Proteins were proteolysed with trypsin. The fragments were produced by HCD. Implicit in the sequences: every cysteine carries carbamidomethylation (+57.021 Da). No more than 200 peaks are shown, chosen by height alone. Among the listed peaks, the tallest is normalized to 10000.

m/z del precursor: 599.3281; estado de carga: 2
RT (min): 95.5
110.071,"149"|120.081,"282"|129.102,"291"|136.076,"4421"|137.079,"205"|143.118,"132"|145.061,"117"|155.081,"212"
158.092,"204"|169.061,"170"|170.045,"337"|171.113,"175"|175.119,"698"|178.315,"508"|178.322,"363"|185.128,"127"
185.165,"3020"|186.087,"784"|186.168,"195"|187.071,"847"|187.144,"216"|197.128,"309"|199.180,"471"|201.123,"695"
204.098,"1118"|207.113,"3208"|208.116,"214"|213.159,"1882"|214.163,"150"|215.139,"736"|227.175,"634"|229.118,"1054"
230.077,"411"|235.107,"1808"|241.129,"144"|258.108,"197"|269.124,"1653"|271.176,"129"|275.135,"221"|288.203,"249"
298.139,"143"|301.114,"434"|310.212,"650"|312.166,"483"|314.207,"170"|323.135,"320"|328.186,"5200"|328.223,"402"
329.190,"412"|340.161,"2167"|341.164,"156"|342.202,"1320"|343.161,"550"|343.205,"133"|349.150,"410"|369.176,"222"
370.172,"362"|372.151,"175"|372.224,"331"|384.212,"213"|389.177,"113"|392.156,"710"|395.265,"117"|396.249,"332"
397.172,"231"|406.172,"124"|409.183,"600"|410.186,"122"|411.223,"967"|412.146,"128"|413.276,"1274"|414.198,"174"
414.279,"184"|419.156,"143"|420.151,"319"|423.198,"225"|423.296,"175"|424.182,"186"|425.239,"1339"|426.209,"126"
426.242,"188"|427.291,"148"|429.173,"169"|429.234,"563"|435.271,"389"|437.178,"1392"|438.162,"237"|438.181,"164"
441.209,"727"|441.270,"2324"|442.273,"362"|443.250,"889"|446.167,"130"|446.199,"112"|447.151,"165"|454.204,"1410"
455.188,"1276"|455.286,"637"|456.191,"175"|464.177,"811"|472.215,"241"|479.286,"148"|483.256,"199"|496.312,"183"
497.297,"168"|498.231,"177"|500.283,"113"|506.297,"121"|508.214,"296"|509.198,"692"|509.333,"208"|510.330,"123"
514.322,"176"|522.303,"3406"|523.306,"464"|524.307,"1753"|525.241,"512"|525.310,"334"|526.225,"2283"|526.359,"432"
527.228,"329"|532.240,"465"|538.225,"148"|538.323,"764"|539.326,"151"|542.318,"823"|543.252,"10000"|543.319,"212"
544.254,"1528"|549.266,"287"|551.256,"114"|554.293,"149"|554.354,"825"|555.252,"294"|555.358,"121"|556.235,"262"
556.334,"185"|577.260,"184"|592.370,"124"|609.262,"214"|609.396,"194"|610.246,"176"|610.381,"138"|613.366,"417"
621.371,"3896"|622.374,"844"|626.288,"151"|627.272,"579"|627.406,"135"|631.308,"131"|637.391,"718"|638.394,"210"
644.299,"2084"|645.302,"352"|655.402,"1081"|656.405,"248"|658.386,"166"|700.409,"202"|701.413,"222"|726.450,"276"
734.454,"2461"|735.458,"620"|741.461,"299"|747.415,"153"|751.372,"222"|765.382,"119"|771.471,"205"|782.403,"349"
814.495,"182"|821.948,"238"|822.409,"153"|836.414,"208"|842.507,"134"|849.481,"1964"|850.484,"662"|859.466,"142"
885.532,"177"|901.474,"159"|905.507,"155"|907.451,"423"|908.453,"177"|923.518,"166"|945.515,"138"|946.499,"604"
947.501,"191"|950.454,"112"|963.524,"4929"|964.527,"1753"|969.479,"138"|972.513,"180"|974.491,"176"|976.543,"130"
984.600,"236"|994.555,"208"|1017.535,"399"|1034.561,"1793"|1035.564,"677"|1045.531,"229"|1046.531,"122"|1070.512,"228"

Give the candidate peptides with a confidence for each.
IVDLLTPGNANA
Confidence in the match: 99%
Could also be: none in contention

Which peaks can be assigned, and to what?
ion	m/z
a2+	185.165
y2-H2O+	186.087
a2+ M+1	186.168
y2-NH3+	187.071
y2+	204.098
b2+	213.159
b2+ M+1	214.163
y3-NH3+	258.108
internal PGN	269.124
y3+	275.135
internal LLT-H2O	310.212
b3+	328.186
internal LLT	328.223
b3+ M+1	329.190
internal PGNA	340.161
internal PGNA M+1	341.164
internal DLL	342.202
internal DLL M+1	343.205
internal TPGN	370.172
y4-NH3+	372.151
y4+	389.177
a4+	413.276
a4+ M+1	414.279
y5-NH3+	429.173
b4+	441.270
b4+ M+1	442.273
internal DLLT	443.250
y5+	446.199
internal PGNAN	454.204
y6-NH3+	526.225
a5+	526.359
y6-NH3+ M+1	527.228
y6+	543.252
y6+ M+1	544.254
b5+	554.354
b5+ M+1	555.358
y7-H2O+	626.288
y7-NH3+	627.272
a6+	627.406
b6-H2O+	637.391
b6-H2O+ M+1	638.394
y7+	644.299
y7+ M+1	645.302
b6+	655.402
b6+ M+1	656.405
b9-H2O+	905.507
b9+	923.518
b10-H2O+	976.543
b10+	994.555

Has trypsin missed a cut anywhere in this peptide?
None.